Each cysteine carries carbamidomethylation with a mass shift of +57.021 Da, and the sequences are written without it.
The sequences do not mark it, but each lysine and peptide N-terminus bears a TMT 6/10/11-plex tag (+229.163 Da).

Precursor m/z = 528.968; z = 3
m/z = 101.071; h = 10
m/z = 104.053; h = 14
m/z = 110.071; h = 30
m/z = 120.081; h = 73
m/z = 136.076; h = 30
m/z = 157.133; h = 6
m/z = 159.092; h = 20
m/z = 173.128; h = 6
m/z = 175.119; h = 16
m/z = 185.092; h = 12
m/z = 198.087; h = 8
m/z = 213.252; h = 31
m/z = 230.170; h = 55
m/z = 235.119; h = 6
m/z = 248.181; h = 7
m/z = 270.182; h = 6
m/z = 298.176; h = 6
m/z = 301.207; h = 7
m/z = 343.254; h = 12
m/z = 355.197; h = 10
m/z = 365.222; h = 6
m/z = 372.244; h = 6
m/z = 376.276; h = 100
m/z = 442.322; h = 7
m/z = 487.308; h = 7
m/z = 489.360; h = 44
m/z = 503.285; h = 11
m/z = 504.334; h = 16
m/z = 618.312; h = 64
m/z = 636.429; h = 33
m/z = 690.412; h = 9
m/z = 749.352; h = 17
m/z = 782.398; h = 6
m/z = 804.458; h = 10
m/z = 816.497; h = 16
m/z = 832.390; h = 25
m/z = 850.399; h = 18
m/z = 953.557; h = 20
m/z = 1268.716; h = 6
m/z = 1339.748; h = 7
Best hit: AAMDMTVFLK (almost certain)
Mods: only the fixed ones; Calculated mass: 1583.8821 Da; Explained intensity: 59%; Bond coverage: 9 of 9; Source protein: Unconventional myosin-Vb (MYO5B, Q9ULV0); Protein positions: 1139-1148; Observed mass: 1583.882 Da
Fragment annotation:
  104.053 imm(M)
  120.081 imm(F)
  230.170 tag ion
  301.207 b1
  372.244 b2
  376.276 y1
  489.360 y2
  503.285 b3
  618.312 b4
  636.429 y3
  749.352 b5
  832.390 b6-H2O
  850.399 b6

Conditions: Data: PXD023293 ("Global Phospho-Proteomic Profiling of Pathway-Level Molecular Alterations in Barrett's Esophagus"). The biological material was derived from Homo sapiens. Conditions of this sample: material: esophageal biopsy; multiplexed: Barrett's esophagus, paired adjacent normal and non-Barrett's control biopsies. The protease used was trypsin. Run on Q Exactive HF-X. The software merged each recognised isotope cluster into one peak at charge 1.